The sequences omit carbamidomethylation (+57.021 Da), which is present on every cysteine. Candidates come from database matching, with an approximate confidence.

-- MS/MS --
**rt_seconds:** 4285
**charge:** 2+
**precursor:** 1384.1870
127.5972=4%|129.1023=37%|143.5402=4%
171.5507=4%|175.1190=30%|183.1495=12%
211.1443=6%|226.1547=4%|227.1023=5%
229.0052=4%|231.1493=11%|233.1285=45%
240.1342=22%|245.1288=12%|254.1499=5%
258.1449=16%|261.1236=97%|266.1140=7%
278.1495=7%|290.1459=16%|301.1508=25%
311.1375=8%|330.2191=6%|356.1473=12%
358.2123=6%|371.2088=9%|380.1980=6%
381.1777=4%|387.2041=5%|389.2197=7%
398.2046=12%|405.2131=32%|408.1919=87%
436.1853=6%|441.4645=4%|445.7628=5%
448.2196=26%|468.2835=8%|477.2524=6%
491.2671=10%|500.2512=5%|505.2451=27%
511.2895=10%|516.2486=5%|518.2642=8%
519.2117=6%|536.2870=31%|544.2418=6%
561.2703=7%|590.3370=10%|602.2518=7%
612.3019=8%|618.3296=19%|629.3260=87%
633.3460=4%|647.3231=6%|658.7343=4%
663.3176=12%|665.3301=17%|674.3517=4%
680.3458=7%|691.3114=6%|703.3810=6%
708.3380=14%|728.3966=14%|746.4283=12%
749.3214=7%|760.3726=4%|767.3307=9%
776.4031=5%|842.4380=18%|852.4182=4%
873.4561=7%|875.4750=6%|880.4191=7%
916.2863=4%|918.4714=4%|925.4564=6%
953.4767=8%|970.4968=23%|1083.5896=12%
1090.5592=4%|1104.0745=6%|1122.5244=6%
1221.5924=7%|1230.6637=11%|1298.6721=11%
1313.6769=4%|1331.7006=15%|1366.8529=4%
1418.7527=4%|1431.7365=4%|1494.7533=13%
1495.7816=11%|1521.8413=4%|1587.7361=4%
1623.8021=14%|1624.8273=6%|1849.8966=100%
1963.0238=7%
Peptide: (carb)-EKPYFPIPEEYTFIQNVPLEDR
Confidence in the match: 98%
Modified residues: carbamylation on the N-terminus
Chemical formula: C129H187N29O39
Calculated mass: 2766.3541 Da
Backbone bonds with an ion: 16 of 21
Source protein: Heterogeneous nuclear ribonucleoprotein U (HNRNPU, Q00839)
Position in protein: 463-484
Neutral mass: 2766.359 Da
Peak annotations:
| m/z | ion |
|---|---|
| 1849.8966 | y15 |
| 408.1919 | internal PYF |
| 629.3260 | y5 |
| 536.2870 | internal KPYF |
| 175.1190 | y1 |
| 505.2451 | internal PYFP |
| 301.1508 | b2 |
| 970.4968 | y8 |
| 618.3296 | internal PYFPI |
| 842.4380 | y7 |
| 290.1459 | y2 |
| 1331.7006 | y11 |
| 1623.8021 | y13 |
| 708.3380 | b5 |
| 728.3966 | y6 |
| 1494.7533 | y12 |
| 356.1473 | internal PEE |
| 1083.5896 | y9 |
| 398.2046 | b3 |
| 1230.6637 | y10 |
| 767.3307 | internal PEEYTF |
| 953.4767 | y8-NH3 |
| 612.3019 | y5-NH3 |
| 389.2197 | internal KPY |
| 680.3458 | a5 |
| 561.2703 | b4 |
| 691.3114 | b5-NH3 |
| 519.2117 | internal PEEY |
| 358.2123 | internal FPI |
| 925.4564 | y15++ |
| 380.1980 | b3-H2O |
| 544.2418 | b4-NH3 |
| 381.1777 | b3-NH3 |
| 918.4714 | b7 |
| 1313.6769 | y11-H2O |

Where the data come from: The analysed material came from Homo sapiens. Experimental condition: clinical group: histologically normal; time: adult; material: monocytes; extract: basic reversed-phase peptide fractionation; method: basic reversed-phase fractionation, LTQ Orbitrap Elite; fraction: 24. Digestion: trypsin. Fragmentation = HCD.